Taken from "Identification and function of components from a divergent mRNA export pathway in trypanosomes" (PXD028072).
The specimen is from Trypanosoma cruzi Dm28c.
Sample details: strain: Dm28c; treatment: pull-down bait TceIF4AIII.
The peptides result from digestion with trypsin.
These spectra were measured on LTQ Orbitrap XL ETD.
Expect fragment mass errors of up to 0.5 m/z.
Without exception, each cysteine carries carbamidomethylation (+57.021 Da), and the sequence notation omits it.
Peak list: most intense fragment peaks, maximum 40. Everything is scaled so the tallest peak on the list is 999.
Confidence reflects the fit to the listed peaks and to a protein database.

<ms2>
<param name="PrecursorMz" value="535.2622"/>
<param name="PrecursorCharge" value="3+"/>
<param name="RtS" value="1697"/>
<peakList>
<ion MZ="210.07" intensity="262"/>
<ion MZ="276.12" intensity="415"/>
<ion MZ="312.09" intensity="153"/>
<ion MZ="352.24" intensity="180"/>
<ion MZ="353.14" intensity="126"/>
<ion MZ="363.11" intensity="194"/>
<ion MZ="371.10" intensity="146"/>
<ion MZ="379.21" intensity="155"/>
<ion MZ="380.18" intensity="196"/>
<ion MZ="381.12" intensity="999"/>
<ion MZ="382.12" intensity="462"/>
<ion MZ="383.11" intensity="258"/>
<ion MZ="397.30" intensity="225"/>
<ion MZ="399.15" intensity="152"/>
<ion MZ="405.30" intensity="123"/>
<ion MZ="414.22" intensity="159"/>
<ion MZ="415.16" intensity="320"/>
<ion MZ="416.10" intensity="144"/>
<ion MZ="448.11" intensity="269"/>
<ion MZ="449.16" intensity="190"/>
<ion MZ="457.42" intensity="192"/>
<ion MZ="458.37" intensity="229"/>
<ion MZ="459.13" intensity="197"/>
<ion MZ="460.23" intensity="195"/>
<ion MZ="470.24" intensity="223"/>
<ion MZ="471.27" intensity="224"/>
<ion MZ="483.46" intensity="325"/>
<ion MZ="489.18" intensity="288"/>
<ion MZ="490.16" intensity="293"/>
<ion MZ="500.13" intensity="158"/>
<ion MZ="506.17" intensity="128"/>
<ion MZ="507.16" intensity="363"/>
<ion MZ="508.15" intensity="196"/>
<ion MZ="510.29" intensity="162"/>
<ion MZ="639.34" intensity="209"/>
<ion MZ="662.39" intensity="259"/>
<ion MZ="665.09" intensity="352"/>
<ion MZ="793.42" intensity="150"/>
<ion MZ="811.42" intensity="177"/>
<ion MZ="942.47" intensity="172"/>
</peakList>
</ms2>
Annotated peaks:
276.12 → y2
405.30 → y3
662.39 → y5
793.42 → y6
483.46 → y8^2
381.12 → b3
510.29 → b4
639.34 → b5
371.10 → b6^2
811.42 → b7
942.47 → b8
665.09 → b11^2
363.11 → b3-18
397.30 → y6^2 or b7-18^2
Ranked matches:
  [Formyl]-RVPEETAMKEETR, probability 85%
Mods: formylation on the N-terminus | Formula: C65H110N20O25S | Theoretical neutral mass: 1602.7672 Da | Intensity explained: 41% | Bonds covered: 8 of 12 | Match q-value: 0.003 | Neutral mass: 1602.765 Da